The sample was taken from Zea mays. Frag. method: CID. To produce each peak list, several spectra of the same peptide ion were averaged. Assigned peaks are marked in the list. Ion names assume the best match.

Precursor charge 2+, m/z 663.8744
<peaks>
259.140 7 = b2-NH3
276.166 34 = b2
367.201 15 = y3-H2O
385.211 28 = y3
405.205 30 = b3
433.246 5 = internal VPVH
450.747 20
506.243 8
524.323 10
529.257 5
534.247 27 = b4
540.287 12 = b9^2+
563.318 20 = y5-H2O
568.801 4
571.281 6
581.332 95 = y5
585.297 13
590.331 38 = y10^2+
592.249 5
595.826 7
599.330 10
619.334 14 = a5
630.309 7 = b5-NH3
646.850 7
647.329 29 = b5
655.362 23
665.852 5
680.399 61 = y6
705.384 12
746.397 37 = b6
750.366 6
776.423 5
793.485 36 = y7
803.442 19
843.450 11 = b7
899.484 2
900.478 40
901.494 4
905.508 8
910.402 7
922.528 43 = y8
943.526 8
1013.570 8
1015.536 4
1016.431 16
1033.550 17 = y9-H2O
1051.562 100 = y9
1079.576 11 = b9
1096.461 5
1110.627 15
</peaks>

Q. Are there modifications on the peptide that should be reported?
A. No modifications to list.

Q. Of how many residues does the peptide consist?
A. Its length is 11 residues.

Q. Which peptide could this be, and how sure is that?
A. FKEEIVPVHTK (prob. 99%)

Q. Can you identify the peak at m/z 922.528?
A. At m/z 922.528 the ion is y8, which denotes the last 8 residues (EIVPVHTK), charge 1+.

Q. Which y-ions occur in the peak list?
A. y3, y5, y6, y7, y8, y9 and y10.

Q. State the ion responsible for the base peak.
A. m/z 1051.562 is due to y9, that is, the last 9 residues (EEIVPVHTK), charge 1+.

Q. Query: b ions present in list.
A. b2, b3, b4, b5, b6, b7 and b9.